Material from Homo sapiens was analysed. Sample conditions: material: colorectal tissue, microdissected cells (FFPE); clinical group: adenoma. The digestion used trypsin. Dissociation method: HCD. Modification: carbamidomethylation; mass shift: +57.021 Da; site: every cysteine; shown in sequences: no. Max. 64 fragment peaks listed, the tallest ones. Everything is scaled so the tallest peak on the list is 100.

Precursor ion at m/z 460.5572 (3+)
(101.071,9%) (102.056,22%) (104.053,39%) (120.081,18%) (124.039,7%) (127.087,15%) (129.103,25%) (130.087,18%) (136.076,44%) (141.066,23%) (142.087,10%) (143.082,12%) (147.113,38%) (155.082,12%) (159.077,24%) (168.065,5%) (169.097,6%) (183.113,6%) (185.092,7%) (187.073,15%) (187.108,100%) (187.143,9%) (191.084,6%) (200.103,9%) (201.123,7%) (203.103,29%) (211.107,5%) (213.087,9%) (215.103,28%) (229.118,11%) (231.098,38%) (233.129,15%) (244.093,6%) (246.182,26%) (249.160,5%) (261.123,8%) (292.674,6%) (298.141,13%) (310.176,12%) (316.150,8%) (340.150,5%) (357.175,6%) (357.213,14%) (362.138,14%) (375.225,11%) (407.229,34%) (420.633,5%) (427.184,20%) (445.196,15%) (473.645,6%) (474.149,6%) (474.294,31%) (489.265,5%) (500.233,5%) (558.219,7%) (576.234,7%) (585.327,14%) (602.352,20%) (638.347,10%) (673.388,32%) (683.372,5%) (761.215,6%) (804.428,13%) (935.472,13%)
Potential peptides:
1. DVTEMMAQVEVK - 99%
Modified residues: none
Elemental formula: C57H98N14O21S2
Precursor mass error: +1.8 ppm
Matched intensity: 66%
Bonds covered: 10 of 11
Explained peaks: {"187.108": "a2", "104.053": "imm. M", "231.098": "internal TE", "147.113": "y1", "673.388": "y6", "474.294": "y4", "203.103": "internal TE-CO", "215.103": "b2", "246.182": "y2", "129.103": "y1-H2O", "102.056": "imm. E", "602.352": "y5", "427.184": "b4-H2O", "130.087": "y1-NH3", "445.196": "b4", "585.327": "y5-NH3", "357.213": "y3-H2O", "362.138": "internal TEM", "298.141": "b3-H2O", "804.428": "y7", "935.472": "y8", "229.118": "internal VE", "375.225": "y3", "213.087": "internal TE-H2O", "200.103": "internal AQ", "101.071": "imm. Q", "316.150": "b3", "576.234": "b5", "201.123": "internal VT", "558.219": "b5-H2O", "183.113": "internal VT-H2O", "357.175": "internal QVE", "292.674": "y5-H2O^2+", "211.107": "internal VE-H2O"}